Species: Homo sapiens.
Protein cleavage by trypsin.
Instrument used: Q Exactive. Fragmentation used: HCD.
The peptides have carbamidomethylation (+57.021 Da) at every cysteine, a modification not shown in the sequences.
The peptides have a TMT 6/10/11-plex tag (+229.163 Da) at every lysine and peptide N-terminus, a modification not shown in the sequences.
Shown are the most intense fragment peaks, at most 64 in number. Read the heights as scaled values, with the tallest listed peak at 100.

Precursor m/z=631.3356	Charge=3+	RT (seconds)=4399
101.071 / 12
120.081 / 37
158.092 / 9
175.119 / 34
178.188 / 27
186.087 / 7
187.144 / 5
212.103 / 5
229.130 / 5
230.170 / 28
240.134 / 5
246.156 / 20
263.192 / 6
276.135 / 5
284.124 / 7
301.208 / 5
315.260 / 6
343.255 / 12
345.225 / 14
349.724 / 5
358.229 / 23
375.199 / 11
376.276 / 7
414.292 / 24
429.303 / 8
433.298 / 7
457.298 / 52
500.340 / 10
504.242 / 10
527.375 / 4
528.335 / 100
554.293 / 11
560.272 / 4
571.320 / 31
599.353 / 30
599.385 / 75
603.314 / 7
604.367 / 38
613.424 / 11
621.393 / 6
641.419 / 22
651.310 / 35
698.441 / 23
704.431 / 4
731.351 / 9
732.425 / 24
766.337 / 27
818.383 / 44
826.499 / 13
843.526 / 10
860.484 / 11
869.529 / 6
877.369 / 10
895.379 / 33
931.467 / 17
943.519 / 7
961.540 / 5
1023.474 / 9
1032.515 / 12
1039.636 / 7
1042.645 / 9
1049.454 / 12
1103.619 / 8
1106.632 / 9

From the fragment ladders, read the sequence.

The precursor ion at m/z 631.3356 carries charge 3+, so its neutral mass is 1890.985 Da.

y ladder, read from the C-terminal end, beginning with water plus a proton (19.018):
y1 175.119: +156.101 = R
y3 345.225: +170.106 = a mass that would fit A + V, or G + L/I
y5 571.320: +226.095 = a mass that would fit E + P
y6 731.351: +160.031 = C(+57.02)
y7 818.383: +87.032 = S
y8 931.467: +113.084 = L/I
y9 1032.515: +101.048 = T
Between the last y ion and the whole peptide (MH+): 859.48 = residues left unassigned

b series, N-terminal residue first, counted from a proton (1.007):
b1 358.229: +357.222 = Q with the terminal +229.16
b2 457.298: +99.069 = V
b3 604.367: +147.069 = F
b4 732.425: +128.058 = Q
b5 860.484: +128.059 = Q
b6 961.540: +101.056 = T

Combined: QVFQQTLSC{226.095}{170.106}R. These steps give only the mass of each gap. I and L are not distinguished.

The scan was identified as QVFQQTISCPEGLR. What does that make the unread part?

Gap 226.095 -> PE (226.095)
Gap 170.106 -> GL (170.106)
Total: 1890.982 Da calculated, 1890.985 Da from the precursor.

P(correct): 99%
Explained peaks: y1 +R 175.119; y3 +GL 345.225; y5 +PE 571.320; y6 +C 731.351; y7 +S 818.383; y8 +I 931.467; y9 +T 1032.515; b1 +Q 358.229; b2 +V 457.298; b3 +F 604.367; b4 +Q 732.425; b5 +Q 860.484; b6 +T 961.540; y1-NH3 158.092; y5-NH3 554.293; b6-H2O 943.519; a2 429.303; a4 704.431; internal PEG 284.124; imm Q 101.071; imm F 120.081; tag ion 230.170